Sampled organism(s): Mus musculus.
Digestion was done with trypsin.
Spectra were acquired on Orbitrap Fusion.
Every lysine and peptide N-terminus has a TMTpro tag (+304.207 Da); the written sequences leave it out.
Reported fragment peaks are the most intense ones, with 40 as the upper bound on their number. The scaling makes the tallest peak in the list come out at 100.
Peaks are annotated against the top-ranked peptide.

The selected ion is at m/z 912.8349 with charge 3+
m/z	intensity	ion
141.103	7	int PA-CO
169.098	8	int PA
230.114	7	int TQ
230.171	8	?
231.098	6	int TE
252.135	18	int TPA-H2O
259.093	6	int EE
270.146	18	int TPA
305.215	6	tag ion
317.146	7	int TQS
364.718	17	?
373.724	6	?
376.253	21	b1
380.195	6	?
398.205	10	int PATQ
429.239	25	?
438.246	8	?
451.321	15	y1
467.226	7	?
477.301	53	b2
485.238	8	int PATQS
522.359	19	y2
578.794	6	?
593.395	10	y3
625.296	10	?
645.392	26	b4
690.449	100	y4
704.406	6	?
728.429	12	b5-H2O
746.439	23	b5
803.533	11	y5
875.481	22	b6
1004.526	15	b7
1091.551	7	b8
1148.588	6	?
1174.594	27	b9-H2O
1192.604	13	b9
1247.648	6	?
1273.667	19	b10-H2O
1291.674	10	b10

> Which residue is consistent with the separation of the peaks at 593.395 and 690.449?
The match is proline (P): gap 97.054, residue mass 97.053.

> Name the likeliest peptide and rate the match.
ATPATEESTVPATQSSALPAAK [almost certain, 99%]

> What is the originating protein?
CaM kinase-like vesicle-associated protein (Camkv, Q3UHL1), residues 445 to 466.

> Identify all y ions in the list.
y1, y2, y3, y4 and y5.